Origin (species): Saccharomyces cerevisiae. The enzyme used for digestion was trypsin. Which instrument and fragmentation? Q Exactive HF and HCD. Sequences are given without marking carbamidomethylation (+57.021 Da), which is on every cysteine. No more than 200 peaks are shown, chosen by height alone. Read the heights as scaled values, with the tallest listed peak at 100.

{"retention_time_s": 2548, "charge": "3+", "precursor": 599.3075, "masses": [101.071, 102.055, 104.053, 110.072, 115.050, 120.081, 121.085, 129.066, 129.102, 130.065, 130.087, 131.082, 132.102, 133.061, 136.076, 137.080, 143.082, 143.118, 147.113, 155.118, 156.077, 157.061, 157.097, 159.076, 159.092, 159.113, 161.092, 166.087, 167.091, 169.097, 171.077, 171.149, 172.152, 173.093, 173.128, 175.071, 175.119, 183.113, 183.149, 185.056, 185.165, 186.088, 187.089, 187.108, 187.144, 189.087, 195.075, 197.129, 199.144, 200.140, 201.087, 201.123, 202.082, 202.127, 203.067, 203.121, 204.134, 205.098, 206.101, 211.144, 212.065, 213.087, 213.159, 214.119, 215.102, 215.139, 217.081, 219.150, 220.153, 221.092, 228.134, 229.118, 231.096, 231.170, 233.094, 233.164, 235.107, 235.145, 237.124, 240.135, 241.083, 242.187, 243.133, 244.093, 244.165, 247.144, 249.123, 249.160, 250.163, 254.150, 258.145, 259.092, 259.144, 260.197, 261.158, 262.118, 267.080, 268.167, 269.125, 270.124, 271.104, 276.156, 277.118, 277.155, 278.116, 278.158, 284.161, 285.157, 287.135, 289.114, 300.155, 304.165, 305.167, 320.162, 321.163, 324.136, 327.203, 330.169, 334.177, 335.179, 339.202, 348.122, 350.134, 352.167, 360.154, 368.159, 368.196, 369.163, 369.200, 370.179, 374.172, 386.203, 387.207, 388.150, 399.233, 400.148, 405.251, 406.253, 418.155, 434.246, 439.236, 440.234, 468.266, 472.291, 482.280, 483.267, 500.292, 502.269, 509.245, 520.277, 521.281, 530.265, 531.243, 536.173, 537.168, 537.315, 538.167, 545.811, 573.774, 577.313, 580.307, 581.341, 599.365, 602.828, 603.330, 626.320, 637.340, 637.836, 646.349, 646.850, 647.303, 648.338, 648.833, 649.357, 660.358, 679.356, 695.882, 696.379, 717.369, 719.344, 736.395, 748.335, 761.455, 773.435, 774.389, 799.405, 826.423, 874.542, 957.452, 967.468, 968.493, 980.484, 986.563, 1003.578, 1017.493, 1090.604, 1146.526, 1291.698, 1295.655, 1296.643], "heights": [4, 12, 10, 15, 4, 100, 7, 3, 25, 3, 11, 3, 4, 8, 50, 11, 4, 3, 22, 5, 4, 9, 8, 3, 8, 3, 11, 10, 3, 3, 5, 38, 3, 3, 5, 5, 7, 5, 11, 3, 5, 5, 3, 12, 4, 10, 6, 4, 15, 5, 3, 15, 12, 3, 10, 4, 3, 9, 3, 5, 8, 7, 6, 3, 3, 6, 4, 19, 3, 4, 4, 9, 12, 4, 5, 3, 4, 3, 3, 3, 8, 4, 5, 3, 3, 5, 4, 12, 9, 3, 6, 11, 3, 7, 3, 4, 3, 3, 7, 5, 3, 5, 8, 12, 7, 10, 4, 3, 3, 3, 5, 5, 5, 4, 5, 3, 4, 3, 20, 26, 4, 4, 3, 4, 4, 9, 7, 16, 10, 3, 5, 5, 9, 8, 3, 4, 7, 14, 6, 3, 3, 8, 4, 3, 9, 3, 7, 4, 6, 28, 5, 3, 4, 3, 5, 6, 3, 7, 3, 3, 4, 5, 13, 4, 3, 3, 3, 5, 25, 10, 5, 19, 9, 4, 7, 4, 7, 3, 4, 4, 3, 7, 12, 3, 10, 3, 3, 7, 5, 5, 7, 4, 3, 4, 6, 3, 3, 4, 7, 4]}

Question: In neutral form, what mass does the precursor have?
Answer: 1794.901 Da; that is (m/z − 1.00728) times 3.

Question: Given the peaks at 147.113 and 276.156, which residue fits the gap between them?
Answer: A residue mass of 129.043, that of glutamate (E), matches the observed gap of 129.043.

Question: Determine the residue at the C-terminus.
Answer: Residue: lysine (K).

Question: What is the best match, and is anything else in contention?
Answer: {"EEFVSNSEILKPFEK": 0.99}

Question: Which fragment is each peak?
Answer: 147.113 (y1); 276.156 (y2); 520.277 (y4); 761.455 (y6); 874.542 (y7); 1003.578 (y8); 1090.604 (y9); 545.811 (y9²⁺); 602.828 (y10²⁺); 1291.698 (y11); 646.349 (y11²⁺); 695.882 (y12²⁺); 259.092 (b2); 129.102 (y1-H2O); 130.087 (y1-NH3); 258.145 (y2-H2O); 502.269 (y4-H2O); 986.563 (y8-NH3); 637.340 (y11-H2O²⁺); 637.836 (y11-NH3²⁺); 241.083 (b2-H2O); 388.150 (b3-H2O); 102.055 (a1); 231.096 (a2); 271.104 (internal-SNS-H2O); 289.114 (internal-SNS); 330.169 (internal-SEI); 334.177 (internal-FVS); 374.172 (internal-PFE); 418.155 (internal-SNSE); 120.081 (imm F); 121.085 (imm F M+1); 521.281 (y4 M+1); 603.330 (y10²⁺ M+1); 646.850 (y11²⁺ M+1); 696.379 (y12²⁺ M+1)

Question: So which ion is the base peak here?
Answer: m/z 120.081 is due to imm F, that is, the immonium ion of phenylalanine.